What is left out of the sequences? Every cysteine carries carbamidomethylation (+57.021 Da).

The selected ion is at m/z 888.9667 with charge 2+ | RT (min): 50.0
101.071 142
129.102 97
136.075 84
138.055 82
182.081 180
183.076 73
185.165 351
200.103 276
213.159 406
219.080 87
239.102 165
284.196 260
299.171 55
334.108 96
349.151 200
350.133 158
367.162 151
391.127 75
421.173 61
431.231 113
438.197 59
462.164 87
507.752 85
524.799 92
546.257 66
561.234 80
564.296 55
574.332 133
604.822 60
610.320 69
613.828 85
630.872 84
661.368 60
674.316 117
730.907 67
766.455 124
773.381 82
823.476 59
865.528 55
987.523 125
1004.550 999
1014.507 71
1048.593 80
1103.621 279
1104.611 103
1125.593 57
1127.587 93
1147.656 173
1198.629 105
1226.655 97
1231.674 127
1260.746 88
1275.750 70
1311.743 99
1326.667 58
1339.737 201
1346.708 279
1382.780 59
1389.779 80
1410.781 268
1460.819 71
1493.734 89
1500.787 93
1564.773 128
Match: VLAM(+15.99)DQVPRVTIAQGY - 99%
Mods: oxidation on M4; Molecular formula: C78H129N21O24S; Cleavages seen: 12 of 15; Source protein: NAD(P) transhydrogenase, mitochondrial (NNT, Q13423); Location: 174-189; Organism: Homo sapiens; Observed mass: 1775.919 Da
Ion assignments: 1004.550 y9 | 213.159 b2 | 185.165 a2 | 1103.621 y10 | 1346.708 y12 | 200.103 internal-AQ | 1410.781 b13 | 284.196 b3 | 1339.737 b12 | 349.151 y3-18 | 182.081 y1 | 239.102 y2 | 350.133 y3-17 | 367.162 y3 | 101.071 Q immonium | 1564.773 y14 | 1231.674 y11 | 987.523 y9-17 | 674.316 b6 | 431.231 b4 | 1311.743 a12 | 1226.655 b11 | 334.108 internal-AM(+15.99)D | 1500.787 y14-64 | 1493.734 y13 | 219.080 internal-AM(+15.99) | 462.164 internal-AM(+15.99)DQ | 613.828 b11^2 | 136.075 Y immonium | 773.381 b7 | 391.127 internal-M(+15.99)DQ | 610.320 b6-64 | 546.257 b5 | 421.173 y4-17 | 604.822 b11-18^2 | 661.368 b12-18^2 | 438.197 y4 | 1382.780 a13 | 1125.593 b10

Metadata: Source organism: Homo sapiens. The peptide ions were fragmented by HCD.